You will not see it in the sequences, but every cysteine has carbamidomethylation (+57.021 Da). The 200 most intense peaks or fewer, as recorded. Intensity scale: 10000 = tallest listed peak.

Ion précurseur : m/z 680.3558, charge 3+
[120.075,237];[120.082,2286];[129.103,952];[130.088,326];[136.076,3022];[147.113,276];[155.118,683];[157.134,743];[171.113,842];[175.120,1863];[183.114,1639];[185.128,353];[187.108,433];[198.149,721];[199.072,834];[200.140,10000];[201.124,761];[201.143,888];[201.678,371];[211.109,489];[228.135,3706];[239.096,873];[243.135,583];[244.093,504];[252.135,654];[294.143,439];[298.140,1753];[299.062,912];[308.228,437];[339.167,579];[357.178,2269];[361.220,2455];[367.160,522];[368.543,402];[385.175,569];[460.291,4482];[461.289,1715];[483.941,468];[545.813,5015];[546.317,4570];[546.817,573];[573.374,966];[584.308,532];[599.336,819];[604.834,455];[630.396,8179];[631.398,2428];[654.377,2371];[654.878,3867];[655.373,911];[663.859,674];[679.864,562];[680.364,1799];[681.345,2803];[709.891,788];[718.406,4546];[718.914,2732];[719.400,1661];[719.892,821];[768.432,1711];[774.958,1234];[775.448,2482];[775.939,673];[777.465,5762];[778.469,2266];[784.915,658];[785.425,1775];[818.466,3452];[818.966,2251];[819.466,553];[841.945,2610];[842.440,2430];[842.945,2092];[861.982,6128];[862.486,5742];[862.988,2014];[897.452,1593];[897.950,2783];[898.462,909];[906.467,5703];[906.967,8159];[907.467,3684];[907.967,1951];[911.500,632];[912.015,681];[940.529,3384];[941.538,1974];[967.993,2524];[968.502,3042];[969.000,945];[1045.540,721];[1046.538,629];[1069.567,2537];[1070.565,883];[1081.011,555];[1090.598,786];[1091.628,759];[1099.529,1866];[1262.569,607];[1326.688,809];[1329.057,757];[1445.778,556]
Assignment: NLENLEEKEYFGIVSVR, 99%
Formula: C91H143N23O30; Calculated monoisotopic mass: 2038.0371 Da; Precursor mass error: +4.1 ppm; Explained intensity: 51%; Protein match: Glycoprotein integral membrane protein 1 (GINM1, Q9NU53); Residues: 97-113; Organism: Homo sapiens; Neutral mass: 2038.046 Da
Identified fragments: 120.082 -> immonium F, 136.076 -> immonium Y, 171.113 -> int(GI), 175.120 -> y1, 187.108 -> int(VS), 200.140 -> a2, 201.143 -> a2 isotope, 211.109 -> b2-NH3, 228.135 -> b2, 243.135 -> int(LE), 244.093 -> int(EN), 339.167 -> b3-H2O, 357.178 -> b3, 361.220 -> y3, 460.291 -> y4, 573.374 -> y5, 584.308 -> b5, 599.336 -> y10++, 630.396 -> y6, 631.398 -> y6 isotope, 663.859 -> y11++, 777.465 -> y7, 778.469 -> y7 isotope, 784.915 -> y13++, 841.945 -> y14++, 842.440 -> y14++ isotope, 842.945 -> y14++ 2nd isotope, 897.452 -> y15-H2O++, 897.950 -> y15-NH3++, 906.467 -> y15++, 906.967 -> y15++ isotope, 907.467 -> y15++ 2nd isotope, 907.967 -> y15++ 3rd isotope, 940.529 -> y8, 941.538 -> y8 isotope, 1069.567 -> y9, 1070.565 -> y9 isotope, 1099.529 -> b9

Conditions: The sample originates from Homo sapiens. These are HCD spectra.